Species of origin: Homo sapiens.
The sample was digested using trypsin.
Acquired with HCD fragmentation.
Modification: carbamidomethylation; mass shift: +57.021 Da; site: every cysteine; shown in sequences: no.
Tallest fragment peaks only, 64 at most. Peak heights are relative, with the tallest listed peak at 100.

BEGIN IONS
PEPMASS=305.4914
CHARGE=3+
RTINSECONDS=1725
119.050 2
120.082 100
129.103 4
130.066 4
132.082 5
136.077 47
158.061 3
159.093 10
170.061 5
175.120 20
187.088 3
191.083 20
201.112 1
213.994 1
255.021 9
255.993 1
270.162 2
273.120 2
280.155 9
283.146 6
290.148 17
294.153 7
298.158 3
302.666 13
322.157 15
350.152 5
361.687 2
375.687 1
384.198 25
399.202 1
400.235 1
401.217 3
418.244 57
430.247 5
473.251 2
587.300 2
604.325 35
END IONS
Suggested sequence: FYWKDR (secure, 99%)
Backbone bonds with an ion: 5 of 5
Ion assignments: 175.120 is y1; 290.148 is y2; 418.244 is y3; 604.325 is y4; 302.666 is y4++; 384.198 is y5++; 273.120 is y2-NH3; 400.235 is y3-H2O; 401.217 is y3-NH3; 201.112 is y3-NH3++; 587.300 is y4-NH3; 294.153 is y4-NH3++; 375.687 is y5-NH3++; 283.146 is a2; 322.157 is internal YW-CO; 350.152 is internal YW; 120.082 is imm(F); 136.077 is imm(Y); 159.093 is imm(W)